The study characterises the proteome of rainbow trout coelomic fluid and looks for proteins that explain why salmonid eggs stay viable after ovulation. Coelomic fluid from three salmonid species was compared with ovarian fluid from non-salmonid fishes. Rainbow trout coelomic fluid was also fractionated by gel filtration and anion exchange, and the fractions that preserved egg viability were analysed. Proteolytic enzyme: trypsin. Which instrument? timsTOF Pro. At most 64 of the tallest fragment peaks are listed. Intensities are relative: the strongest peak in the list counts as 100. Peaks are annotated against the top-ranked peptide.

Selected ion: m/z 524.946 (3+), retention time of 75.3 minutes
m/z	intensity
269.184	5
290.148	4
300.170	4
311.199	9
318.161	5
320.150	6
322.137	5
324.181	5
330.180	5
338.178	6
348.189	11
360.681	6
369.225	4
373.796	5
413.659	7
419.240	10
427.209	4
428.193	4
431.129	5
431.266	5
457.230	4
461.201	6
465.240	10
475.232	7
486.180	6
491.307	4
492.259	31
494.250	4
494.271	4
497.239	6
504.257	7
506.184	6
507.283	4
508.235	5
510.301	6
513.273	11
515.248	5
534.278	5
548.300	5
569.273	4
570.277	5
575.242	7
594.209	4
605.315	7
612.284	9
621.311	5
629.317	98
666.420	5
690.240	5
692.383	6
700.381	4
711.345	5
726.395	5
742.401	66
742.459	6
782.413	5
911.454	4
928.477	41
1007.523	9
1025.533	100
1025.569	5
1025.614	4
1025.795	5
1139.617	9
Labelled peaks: 492.26 -> y4 | 629.32 -> y5 +H | 742.40 -> y6 +I | 928.48 -> y7 +W | 1025.53 -> y8 +P | 513.27 -> y8(2+) | 475.23 -> y4-NH3 | 612.28 -> y5-NH3 | 911.45 -> y7-NH3 | 1007.52 -> y8-H2O | 300.17 -> internal-WI | 322.14 -> internal-SAY | 348.19 -> internal-AYL | 534.28 -> internal-PWIH | 621.31 -> internal-PWIHS
Rank 1: ISAYLPWIHSVMR
Conf.: 90%
Monoisotopic mass: 1571.8283 Da | Observed mass: 1571.816 Da | Stretches of unproven order: I1-L5, S10-R13